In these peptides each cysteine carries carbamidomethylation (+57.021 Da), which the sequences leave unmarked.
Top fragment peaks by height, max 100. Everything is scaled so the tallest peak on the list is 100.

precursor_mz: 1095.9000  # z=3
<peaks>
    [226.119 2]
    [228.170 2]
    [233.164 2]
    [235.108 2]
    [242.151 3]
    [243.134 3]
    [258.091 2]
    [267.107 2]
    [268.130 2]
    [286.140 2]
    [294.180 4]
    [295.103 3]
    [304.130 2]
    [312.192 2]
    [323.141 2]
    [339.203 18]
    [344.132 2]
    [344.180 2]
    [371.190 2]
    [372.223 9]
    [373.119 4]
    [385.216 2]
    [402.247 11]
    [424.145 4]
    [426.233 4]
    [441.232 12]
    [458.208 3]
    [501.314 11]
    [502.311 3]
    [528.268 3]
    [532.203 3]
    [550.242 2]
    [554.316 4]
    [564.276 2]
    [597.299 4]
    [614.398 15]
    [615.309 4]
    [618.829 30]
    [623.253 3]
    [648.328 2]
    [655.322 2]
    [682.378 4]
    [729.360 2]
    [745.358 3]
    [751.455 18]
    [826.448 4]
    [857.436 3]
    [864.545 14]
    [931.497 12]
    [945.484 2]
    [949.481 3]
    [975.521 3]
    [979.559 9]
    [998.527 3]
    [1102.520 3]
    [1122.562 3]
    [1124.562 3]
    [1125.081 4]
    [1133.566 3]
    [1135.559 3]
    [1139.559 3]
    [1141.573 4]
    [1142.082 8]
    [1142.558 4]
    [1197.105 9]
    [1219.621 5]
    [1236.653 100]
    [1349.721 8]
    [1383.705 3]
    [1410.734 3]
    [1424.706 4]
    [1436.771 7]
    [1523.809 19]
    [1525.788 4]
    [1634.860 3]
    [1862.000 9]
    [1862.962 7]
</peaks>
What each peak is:
402.247 y3
501.314 y4
614.398 y5
751.455 y6
864.545 y7
979.559 y8
1236.653 y10
618.829 y10++
1349.721 y11
1436.771 y12
1523.809 y13
1862.000 y16
931.497 y16++
1141.573 y20++
1525.788 y27++
235.108 b2
385.216 y3-NH3
1122.562 y9-NH3
1219.621 y10-NH3
1197.105 y21-NH3++
304.130 b3-H2O
615.309 b6-H2O
857.436 b8-H2O
242.151 int LQ
243.134 int LE
258.091 int PC
268.130 int SPT-H2O
286.140 int SPT
294.180 int PTL-H2O
312.192 int PTL
339.203 int PLQ
344.180 int TLE
371.190 int ELQ
373.119 int PCD
426.233 int SPLQ
441.232 int PTLE
458.208 int SLPC
554.316 int PTLEL
682.378 int PTLELQ
1142.082 y20++ isotope
Candidate sequences: {"FSSPTLELQGEFSPLQSSLPCDIHLVNLR with an M+1 precursor": "good, 90%"}
PTMs: only the fixed ones | Monoisotopic mass: 3283.6547 Da | Cleavages seen: 13 of 28 | Taxon: Homo sapiens

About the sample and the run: Sample source (organism): Homo sapiens. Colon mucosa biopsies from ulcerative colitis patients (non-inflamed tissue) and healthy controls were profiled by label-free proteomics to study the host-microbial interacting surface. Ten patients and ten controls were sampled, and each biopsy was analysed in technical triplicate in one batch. Sample conditions: material: colon mucosa biopsy (sigmoid); clinical group: healthy control; method: nanoLC C18, Q Exactive Plus, positive DDA, label-free. Protease for the digest: trypsin. Peptides were fragmented with HCD.